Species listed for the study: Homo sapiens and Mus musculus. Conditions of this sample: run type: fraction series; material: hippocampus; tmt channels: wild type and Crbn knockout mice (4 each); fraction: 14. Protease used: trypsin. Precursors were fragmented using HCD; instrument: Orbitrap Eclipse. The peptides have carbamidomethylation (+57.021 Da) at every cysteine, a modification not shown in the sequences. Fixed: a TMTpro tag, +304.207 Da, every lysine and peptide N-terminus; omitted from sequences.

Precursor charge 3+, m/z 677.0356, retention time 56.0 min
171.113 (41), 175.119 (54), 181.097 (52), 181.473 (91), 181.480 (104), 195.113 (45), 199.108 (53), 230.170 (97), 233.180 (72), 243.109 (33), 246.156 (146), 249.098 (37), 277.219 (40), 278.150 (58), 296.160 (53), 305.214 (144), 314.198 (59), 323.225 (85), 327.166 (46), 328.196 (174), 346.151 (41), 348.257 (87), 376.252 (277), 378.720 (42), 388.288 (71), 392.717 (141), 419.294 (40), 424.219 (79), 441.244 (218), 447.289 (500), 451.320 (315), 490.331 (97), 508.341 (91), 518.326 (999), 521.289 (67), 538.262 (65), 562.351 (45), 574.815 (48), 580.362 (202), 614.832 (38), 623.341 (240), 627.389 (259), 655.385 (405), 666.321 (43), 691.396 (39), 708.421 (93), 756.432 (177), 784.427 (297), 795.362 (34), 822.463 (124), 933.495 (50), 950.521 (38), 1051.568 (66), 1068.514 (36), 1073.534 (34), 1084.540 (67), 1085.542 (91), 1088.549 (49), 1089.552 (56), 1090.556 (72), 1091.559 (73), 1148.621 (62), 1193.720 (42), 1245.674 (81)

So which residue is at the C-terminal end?
Lysine, symbol K.

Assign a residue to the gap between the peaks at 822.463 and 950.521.
Taking the difference yields 128.058, in agreement with glutamine (Q), residue mass 128.059.

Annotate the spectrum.
y_1 451.32
y_2 580.36
y_3 708.42
y_4 822.46
y_5 950.52
y_6 1051.57
y_7 1148.62
y_7^2 574.82
y_8 1245.67
y_8^2 623.34
b_1 376.25
b_2 447.29
b_3 518.33
b_4 655.39
b_4^2 328.20
b_5 784.43
b_5^2 392.72
b_6^2 441.24
y_2-H2O 562.35
y_3-NH3 691.40
y_5-NH3 933.50
y_8-NH3^2 614.83
a_1 348.26
a_2 419.29
a_3 490.33
a_4 627.39
a_5 756.43
internal PT-CO 171.11
internal PT-H2O 181.10
internal PP 195.11
internal PT 199.11
internal QN 243.11
internal PPT-H2O 278.15
internal PPT 296.16
internal PTQ 327.17
internal PPTQ 424.22
internal PPTQN 538.26
internal PPTQNQ 666.32
intact tag 305.21

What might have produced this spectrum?
AAAHEPPTQNQEK (very strong, 99%)

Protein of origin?
Threonine--tRNA ligase 2, cytoplasmic (Tars3, Q8BLY2, Mus musculus), residues 86 to 98.